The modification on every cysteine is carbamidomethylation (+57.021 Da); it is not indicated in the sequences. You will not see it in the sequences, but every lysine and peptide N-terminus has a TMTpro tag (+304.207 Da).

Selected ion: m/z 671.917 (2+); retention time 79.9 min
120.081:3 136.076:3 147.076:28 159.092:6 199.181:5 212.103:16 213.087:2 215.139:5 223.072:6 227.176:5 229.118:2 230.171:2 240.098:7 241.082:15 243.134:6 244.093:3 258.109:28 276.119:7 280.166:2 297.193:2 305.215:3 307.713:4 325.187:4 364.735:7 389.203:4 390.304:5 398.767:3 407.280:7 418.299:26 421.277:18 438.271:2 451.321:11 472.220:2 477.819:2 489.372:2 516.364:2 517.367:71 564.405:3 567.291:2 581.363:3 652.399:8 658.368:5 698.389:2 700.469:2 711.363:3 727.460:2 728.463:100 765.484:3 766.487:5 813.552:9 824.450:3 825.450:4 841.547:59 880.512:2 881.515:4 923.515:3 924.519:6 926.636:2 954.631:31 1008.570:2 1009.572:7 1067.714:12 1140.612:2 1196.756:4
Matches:
  IVPNILLEQ | almost certain, 99%
Formula: C56[13C]7H108N12[15N]2O17 | Bond coverage: 7 of 8 | Species: Mus musculus | Termini: one end was not made by the enzyme | Order not shown by the fragments: P3-N4
Assigned peaks: y1+ (147.076); y2+ (276.119); y3+ (389.203); b1+ (418.299); b2+ (517.367); b4+ (728.463); b5+ (841.547); b6+ (954.631); b7+ (1067.714); b8+ (1196.756); y2-H2O+ (258.109); a1+ (390.304); a2+ (489.372); a4+ (700.469); a5+ (813.552); a6+ (926.636); int(IL-CO) (199.181); int(PN) (212.103); int(LE-CO) (215.139); int(IL) (227.176); int(LE) (243.134); int(PNI) (325.187); int(PNIL) (438.271); cleaved tag (305.215)

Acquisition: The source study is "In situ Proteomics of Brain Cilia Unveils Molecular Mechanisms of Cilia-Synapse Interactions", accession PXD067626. Sampled organism(s): Mus musculus. The sample: extract: streptavidin-enriched biotinylated proteins; fraction: fraction 6. Digestion: trypsin. Note that fragmentation was by HCD.